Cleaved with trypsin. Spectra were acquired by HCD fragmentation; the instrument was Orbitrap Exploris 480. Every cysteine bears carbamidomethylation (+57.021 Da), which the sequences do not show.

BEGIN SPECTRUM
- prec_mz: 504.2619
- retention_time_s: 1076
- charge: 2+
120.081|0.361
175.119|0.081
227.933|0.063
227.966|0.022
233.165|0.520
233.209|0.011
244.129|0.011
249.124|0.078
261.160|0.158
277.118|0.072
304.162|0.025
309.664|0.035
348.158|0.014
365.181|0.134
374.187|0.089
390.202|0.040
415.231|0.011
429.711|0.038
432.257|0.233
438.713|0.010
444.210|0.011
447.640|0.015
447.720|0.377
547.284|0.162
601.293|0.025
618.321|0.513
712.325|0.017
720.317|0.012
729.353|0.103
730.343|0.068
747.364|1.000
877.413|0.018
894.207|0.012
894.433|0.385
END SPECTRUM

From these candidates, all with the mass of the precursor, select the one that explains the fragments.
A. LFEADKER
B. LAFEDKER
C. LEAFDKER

Choice A (LFEADKER). Matches (b and y ions) = 12 for A, 6 for B and 6 for C.

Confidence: 99%
Marked peaks: immonium F at 120.081; y1 at 175.119; a2 at 233.165; int DK at 244.129; int FE-CO at 249.124; b2 at 261.160; int FE at 277.118; y2 at 304.162; y5(2+) at 309.664; int FEA at 348.158; y6-H2O(2+) at 365.181; y6(2+) at 374.187; b3 at 390.202; y3-NH3 at 415.231; y3 at 432.257; y7-H2O(2+) at 438.713; int EADK at 444.210; y7(2+) at 447.720; y4 at 547.284; y5-NH3 at 601.293; y5 at 618.321; y6-H2O at 729.353; y6-NH3 at 730.343; y6 at 747.364; y7-NH3 at 877.413; y7 at 894.433